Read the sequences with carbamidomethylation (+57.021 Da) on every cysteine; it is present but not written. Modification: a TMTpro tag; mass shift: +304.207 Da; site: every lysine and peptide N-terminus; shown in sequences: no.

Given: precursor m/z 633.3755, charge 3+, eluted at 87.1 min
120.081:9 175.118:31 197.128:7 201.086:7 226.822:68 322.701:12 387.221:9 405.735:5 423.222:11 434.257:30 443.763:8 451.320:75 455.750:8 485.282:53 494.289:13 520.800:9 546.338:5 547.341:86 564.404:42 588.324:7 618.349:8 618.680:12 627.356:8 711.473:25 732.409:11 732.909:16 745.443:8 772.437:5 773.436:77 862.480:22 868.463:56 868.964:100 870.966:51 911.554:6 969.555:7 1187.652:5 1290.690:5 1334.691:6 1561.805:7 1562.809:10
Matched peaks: 451.32 y(1)+ +K, 564.40 y(2)+ +I, 711.47 y(3)+ +F, 911.55 y(5)+ +AE, 434.26 b(1)+ +E, 547.34 b(2)+ +L, 773.44 b(4)+ +PE, 1187.65 b(8)+, 969.56 b(6)-H2O+, 745.44 a(4)+, 120.08 imm F
Top candidate: ELPELTAEFIK (confidence 99%)
Mods: only the fixed ones
Theoretical neutral mass: 1897.1058 Da
Precursor error: -0.6 ppm
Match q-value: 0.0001
Observed mass: 1897.105 Da
Order not shown by the fragments: P3-E4, L5-T6, A7-E8

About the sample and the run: Digestion protease: trypsin. Acquisition was done on Orbitrap Fusion Lumos.